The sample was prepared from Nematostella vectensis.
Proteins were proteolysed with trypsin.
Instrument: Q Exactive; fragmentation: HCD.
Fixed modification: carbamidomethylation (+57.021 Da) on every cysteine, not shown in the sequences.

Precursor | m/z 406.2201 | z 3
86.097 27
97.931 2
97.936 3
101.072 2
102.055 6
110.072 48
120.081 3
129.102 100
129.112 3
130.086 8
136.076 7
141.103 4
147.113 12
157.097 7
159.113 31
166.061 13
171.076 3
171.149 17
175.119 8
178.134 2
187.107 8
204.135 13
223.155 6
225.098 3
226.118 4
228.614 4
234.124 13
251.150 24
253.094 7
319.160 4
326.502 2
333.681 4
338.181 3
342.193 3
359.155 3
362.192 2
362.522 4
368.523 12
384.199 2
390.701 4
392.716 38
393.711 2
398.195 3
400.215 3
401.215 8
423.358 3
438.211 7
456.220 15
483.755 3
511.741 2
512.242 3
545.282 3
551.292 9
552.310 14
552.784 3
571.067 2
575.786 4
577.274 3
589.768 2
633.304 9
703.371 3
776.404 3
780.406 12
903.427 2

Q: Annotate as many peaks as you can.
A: 147.113 is y1 | 204.135 is y2 | 319.160 is y3 | 456.220 is y4 | 228.614 is y4 2+ | 333.681 is y6 2+ | 362.192 is y7 2+ | 780.406 is y8 | 390.701 is y8 2+ | 483.755 is y10 2+ | 368.523 is y11 3+ | 251.150 is b2 | 338.181 is b3 | 551.292 is b6 | 129.102 is y1-H2O | 130.086 is y1-NH3 | 187.107 is y2-NH3 | 438.211 is y4-H2O | 223.155 is a2 | 400.215 is prec-H2O 3+ | 86.097 is imm. L/I | 110.072 is imm. H

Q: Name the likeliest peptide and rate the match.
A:
- LHSVGGPLHDGK | 0.99